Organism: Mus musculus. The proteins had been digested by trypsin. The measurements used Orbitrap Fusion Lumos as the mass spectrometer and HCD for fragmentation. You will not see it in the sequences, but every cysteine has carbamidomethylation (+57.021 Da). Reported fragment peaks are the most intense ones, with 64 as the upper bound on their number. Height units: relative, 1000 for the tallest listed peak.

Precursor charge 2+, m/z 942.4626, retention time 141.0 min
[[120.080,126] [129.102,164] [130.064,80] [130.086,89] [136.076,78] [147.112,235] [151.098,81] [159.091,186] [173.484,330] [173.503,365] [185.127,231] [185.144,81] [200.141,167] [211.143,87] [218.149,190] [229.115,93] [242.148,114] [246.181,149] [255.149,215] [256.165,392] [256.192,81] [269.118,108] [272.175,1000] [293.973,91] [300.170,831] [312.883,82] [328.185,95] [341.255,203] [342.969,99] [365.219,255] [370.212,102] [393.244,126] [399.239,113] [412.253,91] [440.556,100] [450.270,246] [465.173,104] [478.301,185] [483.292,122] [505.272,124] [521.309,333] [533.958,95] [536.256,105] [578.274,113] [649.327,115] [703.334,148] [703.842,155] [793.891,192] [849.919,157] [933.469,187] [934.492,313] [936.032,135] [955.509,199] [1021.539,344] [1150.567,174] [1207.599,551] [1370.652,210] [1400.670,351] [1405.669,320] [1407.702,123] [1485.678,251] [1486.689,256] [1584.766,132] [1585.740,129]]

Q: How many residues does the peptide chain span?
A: It has 17 residues.

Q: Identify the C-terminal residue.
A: K (lysine).

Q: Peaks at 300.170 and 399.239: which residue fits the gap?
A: The gap amounts to 99.069; the matching residue is valine (V) at residue mass 99.068.

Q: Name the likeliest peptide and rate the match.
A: WLVDYGESGEQVAGFVK (firm)

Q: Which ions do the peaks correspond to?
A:
120.080,imm. F
129.102,y(1)-H2O
130.086,y(1)-NH3
136.076,imm. Y
147.112,y(1)
159.091,imm. W
246.181,y(2)
272.175,a(2)
300.170,b(2)
328.185,internal-LVD
393.244,y(3)
399.239,b(3)
450.270,y(4)
521.309,y(5)
933.469,precursor-H2O++
934.492,y(9)
1021.539,y(10)
1150.567,y(11)
1207.599,y(12)
1370.652,y(13)
1485.678,y(14)
1486.689,y(14) isotope
1584.766,y(15)

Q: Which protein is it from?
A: Lysosomal protective protein (Ctsa, P16675), residues 420 to 436.

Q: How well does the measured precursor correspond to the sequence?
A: A theoretical m/z of 942.4623 puts the error at +0.3 ppm.